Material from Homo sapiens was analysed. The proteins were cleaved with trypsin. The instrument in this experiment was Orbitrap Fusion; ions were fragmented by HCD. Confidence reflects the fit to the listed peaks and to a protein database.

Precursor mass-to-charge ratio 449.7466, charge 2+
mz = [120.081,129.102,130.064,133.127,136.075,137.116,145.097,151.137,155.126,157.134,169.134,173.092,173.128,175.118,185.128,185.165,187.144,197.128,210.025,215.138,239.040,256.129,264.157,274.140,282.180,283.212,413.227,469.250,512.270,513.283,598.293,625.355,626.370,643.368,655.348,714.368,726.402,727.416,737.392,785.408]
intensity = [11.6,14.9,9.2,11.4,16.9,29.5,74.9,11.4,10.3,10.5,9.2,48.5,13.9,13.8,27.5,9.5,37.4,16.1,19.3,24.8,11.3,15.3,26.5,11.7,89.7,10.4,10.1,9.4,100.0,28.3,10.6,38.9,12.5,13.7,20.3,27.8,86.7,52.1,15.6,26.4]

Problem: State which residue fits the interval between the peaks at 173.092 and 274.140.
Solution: The step is 101.048; threonine (T) has residue mass 101.048 and matches it.

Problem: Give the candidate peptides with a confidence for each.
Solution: TATITEPR[Label:13C(6)15N(4)], very strong

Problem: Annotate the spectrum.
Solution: 145.10 a2; 173.09 b2; 185.13 y1; 187.14 int(TI-CO); 197.13 int(TI-H2O); 215.14 int(TI); 256.13 b3-H2O; 274.14 b3; 282.18 y2; 512.27 y4; 625.36 y5; 714.37 b7; 726.40 y6